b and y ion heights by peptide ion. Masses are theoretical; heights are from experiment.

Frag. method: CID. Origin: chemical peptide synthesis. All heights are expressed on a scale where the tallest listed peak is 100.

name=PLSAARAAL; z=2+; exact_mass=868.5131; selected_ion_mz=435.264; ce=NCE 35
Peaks
132.102,0.96% <y1>
203.139,0.78% <y2>
211.144,28.10% <b2>
215.642,0.08% <y4 2+>
274.176,0.36% <y3>
298.176,7.90% <b3>
330.195,0.31% <y7 2+>
334.198,2.63% <b7 2+>
369.213,2.96% <b4>
369.716,24.41% <b8 2+>
386.737,1.20% <y8 2+>
430.277,2.40% <y4>
440.250,0.24% <b5>
501.314,9.65% <y5>
572.352,10.74% <y6>
596.352,1.45% <b6>
659.383,100.00% <y7>
667.389,1.58% <b7>
738.426,3.88% <b8>
772.468,8.91% <y8>

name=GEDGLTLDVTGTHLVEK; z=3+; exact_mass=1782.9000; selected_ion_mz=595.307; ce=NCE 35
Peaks
187.071,4.37% <b2>
188.116,0.33% <y3 2+>
244.658,0.22% <y4 2+>
276.155,0.30% <y2>
302.098,3.05% <b3>
313.187,0.17% <y5 2+>
359.120,0.76% <b4>
375.224,0.10% <y3>
392.222,0.83% <y7 2+>
442.745,0.41% <y8 2+>
472.204,5.64% <b5>
488.308,0.27% <y4>
492.280,2.54% <y9 2+>
549.793,2.42% <y10 2+>
573.251,1.35% <b6>
606.335,4.89% <y11 2+>
625.367,0.82% <y5>
648.807,0.07% <b13 2+>
656.859,38.09% <y12 2+>
686.336,0.45% <b7>
705.349,0.19% <b14 2+>
713.401,3.63% <y13 2+>
726.414,0.14% <y6>
741.912,13.51% <y14 2+>
783.436,1.37% <y7>
799.425,100.00% <y15 2+>
801.362,1.19% <b8>
819.404,0.13% <b16 2+>
884.484,0.52% <y8>
900.431,0.12% <b9>
983.552,0.27% <y9>
1001.479,0.22% <b10>
1058.500,0.06% <b11>
1098.579,0.20% <y10>
1211.663,0.02% <y11>

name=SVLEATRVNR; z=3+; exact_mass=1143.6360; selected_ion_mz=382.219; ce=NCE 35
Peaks
175.119,0.20% <y1>
187.108,10.43% <b2>
272.669,0.18% <y4 2+>
289.162,0.08% <y2>
300.192,1.08% <b3>
323.193,0.45% <y5 2+>
358.712,1.78% <y6 2+>
388.230,0.22% <y3>
423.233,7.53% <y7 2+>
429.234,0.54% <b4>
479.775,100.00% <y8 2+>
485.769,0.01% <b9 2+>
500.271,0.09% <b5>
529.309,0.42% <y9 2+>
544.331,0.04% <y4>
601.319,0.10% <b6>
645.379,0.01% <y5>

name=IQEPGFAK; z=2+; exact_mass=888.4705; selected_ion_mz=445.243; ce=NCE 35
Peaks
147.113,0.94% <y1>
218.150,0.99% <y2>
242.150,35.60% <b2>
260.150,1.61% <y5 2+>
324.671,0.02% <y6 2+>
365.218,0.69% <y3>
371.193,20.67% <b3>
388.701,11.35% <y7 2+>
422.240,1.13% <y4>
468.245,0.26% <b4>
519.293,36.35% <y5>
525.267,0.14% <b5>
648.335,100.00% <y6>
672.335,1.22% <b6>
743.372,1.54% <b7>
776.394,9.92% <y7>

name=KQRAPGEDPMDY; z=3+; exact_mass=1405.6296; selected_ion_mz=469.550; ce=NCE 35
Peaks
182.081,17.05% <y1>
207.135,0.05% <b3 2+>
257.161,0.38% <b2>
291.180,0.05% <b5 2+>
297.108,15.54% <y2>
384.212,0.54% <b7 2+>
413.262,2.38% <b3>
428.149,0.61% <y3>
441.725,3.78% <b8 2+>
484.299,0.05% <b4>
490.251,3.70% <b9 2+>
525.201,0.77% <y4>
555.772,42.90% <b10 2+>
575.745,0.70% <y10 2+>
581.352,0.66% <b5>
613.285,100.00% <b11 2+>
638.373,0.38% <b6>
639.775,2.33% <y11 2+>
640.228,1.84% <y5>
767.416,0.18% <b7>
769.271,0.08% <y6>
826.292,0.08% <y7>
882.443,0.40% <b8>
923.345,0.01% <y8>
979.496,0.01% <b9>
994.382,0.02% <y9>

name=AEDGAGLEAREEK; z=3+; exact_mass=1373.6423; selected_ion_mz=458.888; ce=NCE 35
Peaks
147.113,0.22% <y1>
201.087,10.06% <b2>
203.103,0.10% <y3 2+>
276.155,1.24% <y2>
281.153,0.06% <y4 2+>
316.114,1.91% <b3>
316.672,1.27% <y5 2+>
373.135,0.62% <b4>
381.193,0.37% <y6 2+>
437.735,0.41% <y7 2+>
444.173,0.64% <b5>
466.246,2.07% <y8 2+>
501.194,0.12% <b6>
501.764,1.37% <y9 2+>
530.275,11.32% <y10 2+>
550.254,1.52% <b11 2+>
561.299,0.21% <y4>
587.789,100.00% <y11 2+>
614.278,0.87% <b7>
614.776,0.87% <b12 2+>
632.336,0.22% <y5>
652.310,3.23% <y12 2+>
743.321,0.12% <b8>
761.379,0.21% <y6>
814.358,0.05% <b9>
874.463,0.01% <y7>
931.484,0.04% <y8>
1002.521,0.01% <y9>

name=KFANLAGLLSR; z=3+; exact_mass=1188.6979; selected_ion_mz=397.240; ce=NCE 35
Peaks
174.108,0.02% <b3 2+>
175.119,2.39% <y1>
188.121,3.45% <y3 2+>
244.663,4.57% <y4 2+>
262.151,22.97% <y2>
273.174,23.40% <y5 2+>
276.171,0.03% <b2>
287.671,5.64% <b5 2+>
308.692,13.29% <y6 2+>
323.190,100.00% <b6 2+>
347.208,0.08% <b3>
351.700,6.82% <b7 2+>
365.235,1.10% <y7 2+>
375.235,56.59% <y3>
408.242,27.83% <b8 2+>
422.256,0.32% <y8 2+>
461.251,2.84% <b4>
464.784,33.23% <b9 2+>
488.319,6.36% <y4>
508.300,8.45% <b10 2+>
531.309,0.95% <y10 2+>
545.341,82.91% <y5>
574.335,30.98% <b5>
616.378,2.96% <y6>
645.372,14.60% <b6>
702.393,12.70% <b7>
815.477,3.56% <b8>
843.505,0.06% <y8>

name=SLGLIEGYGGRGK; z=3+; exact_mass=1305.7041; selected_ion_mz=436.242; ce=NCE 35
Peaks
147.113,5.50% <y1>
201.123,100.00% <b2>
204.134,0.40% <y2>
209.132,5.48% <y4 2+>
237.643,0.64% <y5 2+>
258.145,12.41% <b3>
319.174,1.45% <y6 2+>
347.685,11.37% <y7 2+>
360.235,1.31% <y3>
371.229,18.62% <b4>
412.206,21.78% <y8 2+>
417.257,24.77% <y4>
474.278,2.52% <y5>
484.313,5.13% <b5>
525.291,37.04% <y10 2+>
552.296,1.12% <b11 2+>
580.807,16.52% <b12 2+>
610.343,12.14% <y12 2+>
613.356,2.71% <b6>
637.342,0.45% <y6>
670.377,0.85% <b7>
694.363,2.19% <y7>
823.406,1.01% <y8>
833.440,0.19% <b8>
890.462,0.22% <b9>
936.490,0.11% <y9>
1049.574,0.12% <y10>